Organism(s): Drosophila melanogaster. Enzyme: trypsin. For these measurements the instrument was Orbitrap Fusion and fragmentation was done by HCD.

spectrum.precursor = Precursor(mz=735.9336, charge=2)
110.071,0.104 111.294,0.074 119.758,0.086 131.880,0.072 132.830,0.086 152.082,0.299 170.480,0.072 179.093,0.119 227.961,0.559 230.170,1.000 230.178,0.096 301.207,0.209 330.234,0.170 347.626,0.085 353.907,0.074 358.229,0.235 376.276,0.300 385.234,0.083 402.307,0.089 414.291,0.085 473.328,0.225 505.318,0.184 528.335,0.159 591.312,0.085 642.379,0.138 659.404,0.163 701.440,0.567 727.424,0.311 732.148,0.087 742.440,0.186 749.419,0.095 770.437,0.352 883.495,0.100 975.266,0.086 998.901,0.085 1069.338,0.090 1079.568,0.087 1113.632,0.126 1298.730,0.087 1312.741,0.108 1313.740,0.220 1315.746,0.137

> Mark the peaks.
230.170 → tag ion
301.207 → b1
376.276 → y1
414.291 → b2
505.318 → y2
528.335 → b3
642.379 → b4
701.440 → y4
727.424 → prec-NH3^2
742.440 → a5
770.437 → b5

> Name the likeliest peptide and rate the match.
  [TMT6plex]-ALNNQPVEK[TMT6plex]	90%